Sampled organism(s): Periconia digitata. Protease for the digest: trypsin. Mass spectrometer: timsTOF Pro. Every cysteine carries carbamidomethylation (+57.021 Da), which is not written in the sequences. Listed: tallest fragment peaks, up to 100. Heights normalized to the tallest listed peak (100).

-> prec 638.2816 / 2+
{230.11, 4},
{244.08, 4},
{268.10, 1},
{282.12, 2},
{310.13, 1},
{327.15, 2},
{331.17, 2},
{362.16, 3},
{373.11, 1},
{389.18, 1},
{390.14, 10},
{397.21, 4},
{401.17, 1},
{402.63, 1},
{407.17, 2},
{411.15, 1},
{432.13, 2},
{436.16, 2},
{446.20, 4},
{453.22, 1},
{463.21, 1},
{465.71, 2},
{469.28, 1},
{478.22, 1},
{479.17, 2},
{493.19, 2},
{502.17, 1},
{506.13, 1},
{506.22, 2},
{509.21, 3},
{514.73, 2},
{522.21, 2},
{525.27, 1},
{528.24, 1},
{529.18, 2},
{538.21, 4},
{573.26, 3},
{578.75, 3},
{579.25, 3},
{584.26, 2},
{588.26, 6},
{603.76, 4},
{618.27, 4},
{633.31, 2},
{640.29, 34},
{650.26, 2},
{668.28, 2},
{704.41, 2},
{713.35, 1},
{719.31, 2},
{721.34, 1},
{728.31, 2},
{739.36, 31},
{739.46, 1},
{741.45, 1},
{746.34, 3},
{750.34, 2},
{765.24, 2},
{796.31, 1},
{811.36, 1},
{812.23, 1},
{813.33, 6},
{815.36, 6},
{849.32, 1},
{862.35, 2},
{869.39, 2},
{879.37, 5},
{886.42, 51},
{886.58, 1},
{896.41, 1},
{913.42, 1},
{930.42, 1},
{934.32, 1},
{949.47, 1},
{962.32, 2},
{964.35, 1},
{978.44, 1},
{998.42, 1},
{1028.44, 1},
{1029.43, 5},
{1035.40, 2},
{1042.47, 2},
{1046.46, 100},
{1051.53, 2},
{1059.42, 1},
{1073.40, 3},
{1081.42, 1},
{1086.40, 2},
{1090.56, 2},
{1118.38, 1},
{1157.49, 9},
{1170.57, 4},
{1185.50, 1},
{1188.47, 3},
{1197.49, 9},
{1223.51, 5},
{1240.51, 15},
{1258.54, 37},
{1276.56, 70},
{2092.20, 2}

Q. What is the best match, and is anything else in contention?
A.
1. TQCFVDQYSK - near certain

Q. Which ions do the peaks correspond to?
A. 1046.46 y8+ | 886.42 y7+ | 640.29 y5+ | 739.36 y6+ | 390.14 b3+ | 1157.49 y9-NH3+ | 1029.43 y8-NH3+ | 879.37 b7+ | 618.27 b5-H2O+ | 397.21 y3+ | 579.25 y9-NH3++ | 578.75 y9-H2O++ | 362.16 a3+ | 506.22 int VDQY | 514.73 y8-H2O++ | 869.39 y7-NH3+ | 862.35 b7-NH3+ | 522.21 int CFVD | 721.34 y6-H2O+ | 1028.44 y8-H2O+ | 525.27 y4+

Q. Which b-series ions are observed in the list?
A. b3 and b7.